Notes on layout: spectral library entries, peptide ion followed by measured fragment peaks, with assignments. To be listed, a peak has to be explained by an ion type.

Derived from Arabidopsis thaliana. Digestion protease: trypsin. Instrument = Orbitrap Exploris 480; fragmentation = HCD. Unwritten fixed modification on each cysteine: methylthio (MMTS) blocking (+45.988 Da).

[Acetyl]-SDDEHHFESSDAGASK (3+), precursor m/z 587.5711
120.08 100 imm(F)
129.10 61 y1-18
130.05 62 b1
130.09 38 y1-17
203.07 14 int SD
216.14 26 y2-18
227.07 35 b2-18
231.06 21 int DD
234.15 74 y2
267.11 11 int EH
275.13 16 int HH
285.13 9 int HF
305.18 14 y3
360.11 14 b3
362.20 37 y4
382.14 20 b6^2
433.24 51 y5
455.67 11 b7^2
497.16 14 int DDEH
520.19 24 b8^2
548.27 23 y6
563.71 13 b9^2
568.26 31 y11^2
581.57 13 precursor-18^3
598.22 12 b10-18^2
607.23 11 b10^2
608.20 9 b5-18
626.21 30 b5
635.30 28 y7
636.79 26 y12^2
655.74 24 b11-18^2
664.74 55 b11^2
692.30 15 y13-18^2
700.26 11 b12^2
722.33 73 y8
728.77 14 b13^2
735.27 11 a6
758.82 31 y14^2
763.27 50 b6
807.33 18 y15-18^2
816.33 42 y15^2
833.36 13 y9-18
851.37 39 y9
910.34 18 b7
998.45 43 y10
1135.50 22 y11
P(correct): 99%